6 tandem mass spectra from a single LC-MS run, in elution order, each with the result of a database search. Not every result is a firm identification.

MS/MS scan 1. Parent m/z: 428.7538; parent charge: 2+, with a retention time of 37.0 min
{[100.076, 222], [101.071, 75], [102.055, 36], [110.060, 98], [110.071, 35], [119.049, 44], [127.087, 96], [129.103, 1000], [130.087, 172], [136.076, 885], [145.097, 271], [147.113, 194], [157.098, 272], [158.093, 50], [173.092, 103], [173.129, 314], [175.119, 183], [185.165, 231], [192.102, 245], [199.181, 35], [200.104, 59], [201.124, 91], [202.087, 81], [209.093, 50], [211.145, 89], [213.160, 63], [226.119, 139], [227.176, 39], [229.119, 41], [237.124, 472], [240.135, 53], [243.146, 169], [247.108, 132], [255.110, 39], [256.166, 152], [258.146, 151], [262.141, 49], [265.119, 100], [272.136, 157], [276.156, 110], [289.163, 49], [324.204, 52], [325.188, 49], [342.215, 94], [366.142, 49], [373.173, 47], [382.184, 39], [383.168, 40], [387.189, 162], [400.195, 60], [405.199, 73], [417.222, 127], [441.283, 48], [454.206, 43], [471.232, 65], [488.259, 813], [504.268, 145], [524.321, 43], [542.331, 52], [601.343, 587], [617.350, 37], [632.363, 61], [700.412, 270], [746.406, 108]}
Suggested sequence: GVVIAQNR (confidence 99%)
Elemental formula: C36H65N13O11
Monoisotopic mass: 855.4926 Da
Protein: Phosphoribosylamine--glycine ligase (purD, Q8REV7)
Ion assignments:
{[100.076, 222] none, [101.071, 75] imm. Q, [102.055, 36] none, [110.060, 98] none, [110.071, 35] none, [119.049, 44] none, [127.087, 96] none, [129.103, 1000] a2, [130.087, 172] none, [136.076, 885] none, [145.097, 271] none, [147.113, 194] none, [157.098, 272] b2, [158.093, 50] y1-17, [173.092, 103] none, [173.129, 314] none, [175.119, 183] y1, [185.165, 231] none, [192.102, 245] none, [199.181, 35] none, [200.104, 59] none, [201.124, 91] none, [202.087, 81] none, [209.093, 50] none, [211.145, 89] none, [213.160, 63] none, [226.119, 139] none, [227.176, 39] none, [229.119, 41] none, [237.124, 472] none, [240.135, 53] none, [243.146, 169] none, [247.108, 132] none, [255.110, 39] none, [256.166, 152] b3, [258.146, 151] none, [262.141, 49] none, [265.119, 100] none, [272.136, 157] y2-17, [276.156, 110] none, [289.163, 49] y2, [324.204, 52] none, [325.188, 49] none, [342.215, 94] none, [366.142, 49] none, [373.173, 47] none, [382.184, 39] none, [383.168, 40] none, [387.189, 162] none, [400.195, 60] y3-17, [405.199, 73] none, [417.222, 127] y3, [441.283, 48] none, [454.206, 43] none, [471.232, 65] y4-17, [488.259, 813] y4, [504.268, 145] none, [524.321, 43] none, [542.331, 52] none, [601.343, 587] y5, [617.350, 37] none, [632.363, 61] none, [700.412, 270] y6, [746.406, 108] none}
Probable co-eluting peptide: ATYTVNKVEEK/3 at m/z 427.89, with y1 = 147.113, b2 = 173.092, y2 = 276.156, y3 = 405.199, y4 = 504.268, y5 = 632.363, y6 = 746.406

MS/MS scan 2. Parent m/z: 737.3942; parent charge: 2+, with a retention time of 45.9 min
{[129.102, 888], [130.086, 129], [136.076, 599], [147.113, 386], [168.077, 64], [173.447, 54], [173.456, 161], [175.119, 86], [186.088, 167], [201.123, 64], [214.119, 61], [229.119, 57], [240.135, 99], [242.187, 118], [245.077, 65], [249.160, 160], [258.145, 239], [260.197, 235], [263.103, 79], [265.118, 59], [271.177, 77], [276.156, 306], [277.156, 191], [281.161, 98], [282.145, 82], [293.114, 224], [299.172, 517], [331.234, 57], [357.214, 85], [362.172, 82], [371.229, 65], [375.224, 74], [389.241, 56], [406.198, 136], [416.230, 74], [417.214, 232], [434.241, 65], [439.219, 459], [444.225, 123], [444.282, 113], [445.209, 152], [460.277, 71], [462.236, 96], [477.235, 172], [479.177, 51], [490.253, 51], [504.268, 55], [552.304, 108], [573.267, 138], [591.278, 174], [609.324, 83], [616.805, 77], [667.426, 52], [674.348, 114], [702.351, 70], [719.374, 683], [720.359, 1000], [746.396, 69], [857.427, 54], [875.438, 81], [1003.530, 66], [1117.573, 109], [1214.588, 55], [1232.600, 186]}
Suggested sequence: KIDNIEEKDIEK (confidence 65%); KDINIEEKDIEK (confidence 10%)
Ion assignments under the best match:
{[129.102, 888] y1-18, [130.086, 129] y1-17, [136.076, 599] none, [147.113, 386] y1, [168.077, 64] none, [173.447, 54] none, [173.456, 161] none, [175.119, 86] none, [186.088, 167] none, [201.123, 64] none, [214.119, 61] none, [229.119, 57] none, [240.135, 99] none, [242.187, 118] b2, [245.077, 65] none, [249.160, 160] none, [258.145, 239] y2-18, [260.197, 235] none, [263.103, 79] none, [265.118, 59] none, [271.177, 77] none, [276.156, 306] y2, [277.156, 191] none, [281.161, 98] none, [282.145, 82] none, [293.114, 224] none, [299.172, 517] none, [331.234, 57] none, [357.214, 85] b3, [362.172, 82] none, [371.229, 65] y3-18, [375.224, 74] none, [389.241, 56] y3, [406.198, 136] none, [416.230, 74] none, [417.214, 232] none, [434.241, 65] none, [439.219, 459] none, [444.225, 123] none, [444.282, 113] none, [445.209, 152] none, [460.277, 71] none, [462.236, 96] none, [477.235, 172] none, [479.177, 51] none, [490.253, 51] none, [504.268, 55] y4, [552.304, 108] none, [573.267, 138] none, [591.278, 174] none, [609.324, 83] none, [616.805, 77] y10(2+), [667.426, 52] none, [674.348, 114] none, [702.351, 70] none, [719.374, 683] none, [720.359, 1000] none, [746.396, 69] none, [857.427, 54] none, [875.438, 81] none, [1003.530, 66] y8, [1117.573, 109] y9, [1214.588, 55] y10-18, [1232.600, 186] y10}

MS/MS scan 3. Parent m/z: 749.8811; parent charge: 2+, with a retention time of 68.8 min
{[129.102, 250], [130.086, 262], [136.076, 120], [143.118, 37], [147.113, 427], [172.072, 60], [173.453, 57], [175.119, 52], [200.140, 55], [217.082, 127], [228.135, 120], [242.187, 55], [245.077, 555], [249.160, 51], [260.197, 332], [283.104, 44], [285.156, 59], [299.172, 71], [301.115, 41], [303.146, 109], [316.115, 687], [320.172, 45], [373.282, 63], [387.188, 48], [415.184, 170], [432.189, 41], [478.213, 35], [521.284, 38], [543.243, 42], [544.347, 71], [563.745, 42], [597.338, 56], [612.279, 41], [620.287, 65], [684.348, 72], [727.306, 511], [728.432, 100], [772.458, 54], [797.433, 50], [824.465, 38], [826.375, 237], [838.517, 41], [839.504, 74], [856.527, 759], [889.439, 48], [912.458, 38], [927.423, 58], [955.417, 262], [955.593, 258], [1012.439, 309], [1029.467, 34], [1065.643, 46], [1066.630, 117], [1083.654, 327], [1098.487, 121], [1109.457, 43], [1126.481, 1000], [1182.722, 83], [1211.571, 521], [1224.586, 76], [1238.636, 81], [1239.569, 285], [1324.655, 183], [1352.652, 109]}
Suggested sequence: YREYDVEGNLLK (confidence 99%)
Elemental formula: C67H103N17O22
Monoisotopic mass: 1497.7464 Da
Protein: MORN repeat protein (HMPREF0397_0957, D5RCM2)
Ion assignments:
{[129.102, 250] y1-18, [130.086, 262] y1-17, [136.076, 120] imm. Y, [143.118, 37] none, [147.113, 427] y1, [172.072, 60] int(GN), [173.453, 57] none, [175.119, 52] none, [200.140, 55] int(NL-28), [217.082, 127] none, [228.135, 120] int(NL), [242.187, 55] y2-18, [245.077, 555] none, [249.160, 51] none, [260.197, 332] y2, [283.104, 44] int(EGN-18), [285.156, 59] int(GNL), [299.172, 71] none, [301.115, 41] int(EGN), [303.146, 109] b2-17, [316.115, 687] none, [320.172, 45] b2, [373.282, 63] y3, [387.188, 48] none, [415.184, 170] none, [432.189, 41] b3-17, [478.213, 35] b7(2+), [521.284, 38] none, [543.243, 42] none, [544.347, 71] y5, [563.745, 42] b9(2+), [597.338, 56] none, [612.279, 41] b4, [620.287, 65] b10(2+), [684.348, 72] none, [727.306, 511] b5, [728.432, 100] none, [772.458, 54] y7, [797.433, 50] none, [824.465, 38] none, [826.375, 237] b6, [838.517, 41] none, [839.504, 74] none, [856.527, 759] none, [889.439, 48] none, [912.458, 38] none, [927.423, 58] a7, [955.417, 262] b7, [955.593, 258] none, [1012.439, 309] b8, [1029.467, 34] none, [1065.643, 46] none, [1066.630, 117] none, [1083.654, 327] none, [1098.487, 121] a9, [1109.457, 43] b9-17, [1126.481, 1000] b9, [1182.722, 83] none, [1211.571, 521] a10, [1224.586, 76] none, [1238.636, 81] none, [1239.569, 285] b10, [1324.655, 183] a11, [1352.652, 109] b11}

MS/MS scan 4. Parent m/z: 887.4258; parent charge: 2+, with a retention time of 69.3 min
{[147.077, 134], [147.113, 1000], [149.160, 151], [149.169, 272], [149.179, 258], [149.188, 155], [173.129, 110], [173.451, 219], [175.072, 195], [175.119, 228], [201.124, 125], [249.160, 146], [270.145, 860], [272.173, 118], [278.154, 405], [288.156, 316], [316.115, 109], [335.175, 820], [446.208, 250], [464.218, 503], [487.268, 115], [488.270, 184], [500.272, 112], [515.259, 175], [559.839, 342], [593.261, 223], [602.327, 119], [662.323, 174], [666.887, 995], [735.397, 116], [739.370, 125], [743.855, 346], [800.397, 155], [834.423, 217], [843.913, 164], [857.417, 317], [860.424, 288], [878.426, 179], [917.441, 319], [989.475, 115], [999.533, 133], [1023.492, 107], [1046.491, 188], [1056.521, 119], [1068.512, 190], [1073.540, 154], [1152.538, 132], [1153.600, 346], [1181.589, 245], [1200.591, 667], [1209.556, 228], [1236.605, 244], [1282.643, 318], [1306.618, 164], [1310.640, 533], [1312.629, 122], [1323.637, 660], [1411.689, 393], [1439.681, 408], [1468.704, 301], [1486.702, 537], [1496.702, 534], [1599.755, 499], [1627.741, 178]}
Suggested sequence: SSIYSYRGPGLEEGMK (confidence 99%)
Elemental formula: C77H120N20O26S
Monoisotopic mass: 1772.8403 Da
Protein: 2-dehydro-3-deoxyphosphooctonate aldolase (kdsA, Q8RE91)
Ion assignments:
{[147.077, 134] a2, [147.113, 1000] y1, [149.160, 151] none, [149.169, 272] none, [149.179, 258] none, [149.188, 155] none, [173.129, 110] int(SI-28), [173.451, 219] none, [175.072, 195] b2, [175.119, 228] none, [201.124, 125] int(SI), [249.160, 146] none, [270.145, 860] b3-18, [272.173, 118] none, [278.154, 405] y2, [288.156, 316] b3, [316.115, 109] int(EEG), [335.175, 820] y3, [446.208, 250] y4-18, [464.218, 503] y4, [487.268, 115] none, [488.270, 184] none, [500.272, 112] none, [515.259, 175] none, [559.839, 342] none, [593.261, 223] y5, [602.327, 119] none, [662.323, 174] y12(2+), [666.887, 995] none, [735.397, 116] none, [739.370, 125] none, [743.855, 346] y13(2+), [800.397, 155] y14(2+), [834.423, 217] none, [843.913, 164] y15(2+), [857.417, 317] b7, [860.424, 288] y8, [878.426, 179] parent-18(2+), [917.441, 319] y9, [989.475, 115] none, [999.533, 133] none, [1023.492, 107] none, [1046.491, 188] none, [1056.521, 119] y10-17, [1068.512, 190] b10, [1073.540, 154] y10, [1152.538, 132] none, [1153.600, 346] a11, [1181.589, 245] b11, [1200.591, 667] none, [1209.556, 228] none, [1236.605, 244] y11, [1282.643, 318] a12, [1306.618, 164] y12-17, [1310.640, 533] b12, [1312.629, 122] none, [1323.637, 660] y12, [1411.689, 393] a13, [1439.681, 408] b13, [1468.704, 301] y13-18, [1486.702, 537] y13, [1496.702, 534] b14, [1599.755, 499] a15, [1627.741, 178] b15}

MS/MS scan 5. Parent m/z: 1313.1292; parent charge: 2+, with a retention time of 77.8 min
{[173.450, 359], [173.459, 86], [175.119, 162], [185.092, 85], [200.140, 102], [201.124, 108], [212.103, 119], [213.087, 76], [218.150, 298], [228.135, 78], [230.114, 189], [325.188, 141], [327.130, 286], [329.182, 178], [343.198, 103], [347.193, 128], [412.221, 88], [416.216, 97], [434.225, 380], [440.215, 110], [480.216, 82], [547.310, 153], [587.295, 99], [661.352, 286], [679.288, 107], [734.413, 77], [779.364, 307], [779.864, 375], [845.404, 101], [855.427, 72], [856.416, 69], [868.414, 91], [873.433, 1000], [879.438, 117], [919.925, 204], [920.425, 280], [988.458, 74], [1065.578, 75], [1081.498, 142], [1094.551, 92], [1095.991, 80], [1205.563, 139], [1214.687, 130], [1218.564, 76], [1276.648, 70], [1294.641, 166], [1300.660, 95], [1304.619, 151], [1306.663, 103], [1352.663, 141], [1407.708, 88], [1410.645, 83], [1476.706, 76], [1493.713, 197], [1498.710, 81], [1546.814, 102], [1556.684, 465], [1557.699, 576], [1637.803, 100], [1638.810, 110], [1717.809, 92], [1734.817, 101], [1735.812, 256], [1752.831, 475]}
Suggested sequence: QTLFTTTDRTELTEDPDNLSEAK (confidence 99%)
Elemental formula: C110H177N29O45
Monoisotopic mass: 2624.2453 Da
Protein: Peptidase S8/S53 domain-containing protein (HMPREF0397_0469, D5RB84)
Ion assignments:
{[173.450, 359] none, [173.459, 86] none, [175.119, 162] none, [185.092, 85] none, [200.140, 102] y2-18, [201.124, 108] y2-17, [212.103, 119] b2-18, [213.087, 76] b2-17, [218.150, 298] y2, [228.135, 78] int(NL), [230.114, 189] b2, [325.188, 141] b3-18, [327.130, 286] int(PDN), [329.182, 178] y3-18, [343.198, 103] b3, [347.193, 128] y3, [412.221, 88] none, [416.216, 97] y4-18, [434.225, 380] y4, [440.215, 110] int(PDNL), [480.216, 82] none, [547.310, 153] y5, [587.295, 99] none, [661.352, 286] y6, [679.288, 107] none, [734.413, 77] none, [779.364, 307] none, [779.864, 375] none, [845.404, 101] none, [855.427, 72] y8-18, [856.416, 69] none, [868.414, 91] none, [873.433, 1000] y8, [879.438, 117] none, [919.925, 204] none, [920.425, 280] none, [988.458, 74] y9, [1065.578, 75] none, [1081.498, 142] none, [1094.551, 92] none, [1095.991, 80] none, [1205.563, 139] none, [1214.687, 130] none, [1218.564, 76] none, [1276.648, 70] none, [1294.641, 166] none, [1300.660, 95] none, [1304.619, 151] parent-17(2+), [1306.663, 103] none, [1352.663, 141] none, [1407.708, 88] b12, [1410.645, 83] none, [1476.706, 76] none, [1493.713, 197] none, [1498.710, 81] none, [1546.814, 102] none, [1556.684, 465] none, [1557.699, 576] none, [1637.803, 100] b14, [1638.810, 110] b14 M+1, [1717.809, 92] none, [1734.817, 101] b15-18, [1735.812, 256] b15-17, [1752.831, 475] b15}

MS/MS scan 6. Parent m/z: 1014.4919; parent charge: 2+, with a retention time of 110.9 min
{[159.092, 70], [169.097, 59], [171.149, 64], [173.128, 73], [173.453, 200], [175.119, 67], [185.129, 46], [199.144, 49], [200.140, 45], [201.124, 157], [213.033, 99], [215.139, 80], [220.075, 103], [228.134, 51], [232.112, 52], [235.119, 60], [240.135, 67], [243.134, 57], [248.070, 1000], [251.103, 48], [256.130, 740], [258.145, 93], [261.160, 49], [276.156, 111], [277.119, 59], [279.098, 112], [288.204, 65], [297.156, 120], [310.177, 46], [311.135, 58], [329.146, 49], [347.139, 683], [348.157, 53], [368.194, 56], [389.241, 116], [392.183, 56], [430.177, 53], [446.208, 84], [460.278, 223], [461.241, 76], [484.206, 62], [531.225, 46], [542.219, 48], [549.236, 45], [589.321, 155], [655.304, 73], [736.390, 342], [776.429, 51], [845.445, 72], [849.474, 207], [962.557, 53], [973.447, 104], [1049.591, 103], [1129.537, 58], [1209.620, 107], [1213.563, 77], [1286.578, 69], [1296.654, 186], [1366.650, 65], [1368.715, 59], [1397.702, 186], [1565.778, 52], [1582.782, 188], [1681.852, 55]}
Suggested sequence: SC[Carbamidomethyl]VVGQTSC[Carbamidomethyl]SIIFEALEK (confidence 99%)
Elemental formula: C86H142N22O30S2
Monoisotopic mass: 2026.9704 Da
Protein: Transcriptional regulator, Rrf2 family (HMPREF0397_0942, D5RCK7)
Ion assignments:
{[159.092, 70] none, [169.097, 59] none, [171.149, 64] int(VV-28), [173.128, 73] int(SI-28), [173.453, 200] none, [175.119, 67] none, [185.129, 46] int(AL), [199.144, 49] int(VV), [200.140, 45] none, [201.124, 157] int(SI), [213.033, 99] none, [215.139, 80] int(LE-28), [220.075, 103] a2, [228.134, 51] none, [232.112, 52] none, [235.119, 60] none, [240.135, 67] none, [243.134, 57] int(LE), [248.070, 1000] b2, [251.103, 48] none, [256.130, 740] none, [258.145, 93] y2-18, [261.160, 49] int(IF), [276.156, 111] y2, [277.119, 59] int(FE), [279.098, 112] none, [288.204, 65] none, [297.156, 120] none, [310.177, 46] none, [311.135, 58] none, [329.146, 49] none, [347.139, 683] b3, [348.157, 53] int(FEA), [368.194, 56] none, [389.241, 116] y3, [392.183, 56] none, [430.177, 53] none, [446.208, 84] b4, [460.278, 223] y4, [461.241, 76] int(IFEA), [484.206, 62] none, [531.225, 46] none, [542.219, 48] none, [549.236, 45] none, [589.321, 155] y5, [655.304, 73] none, [736.390, 342] y6, [776.429, 51] none, [845.445, 72] none, [849.474, 207] y7, [962.557, 53] y8, [973.447, 104] none, [1049.591, 103] y9, [1129.537, 58] none, [1209.620, 107] y10, [1213.563, 77] none, [1286.578, 69] none, [1296.654, 186] y11, [1366.650, 65] none, [1368.715, 59] none, [1397.702, 186] y12, [1565.778, 52] none, [1582.782, 188] y14, [1681.852, 55] y15}

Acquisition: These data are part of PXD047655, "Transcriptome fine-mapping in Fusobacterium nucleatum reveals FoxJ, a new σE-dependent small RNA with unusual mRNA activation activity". The sample analysed here came from Fusobacterium nucleatum subsp. nucleatum ATCC 23726. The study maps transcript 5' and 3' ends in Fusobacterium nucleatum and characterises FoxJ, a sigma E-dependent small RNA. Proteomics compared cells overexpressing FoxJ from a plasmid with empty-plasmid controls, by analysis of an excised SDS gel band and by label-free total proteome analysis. Sample conditions: strain: ATCC 23726; material: cells; genome: NZ_CP028109.1. The protease used was trypsin. Acquisition details: instrument Orbitrap Fusion, fragmentation HCD.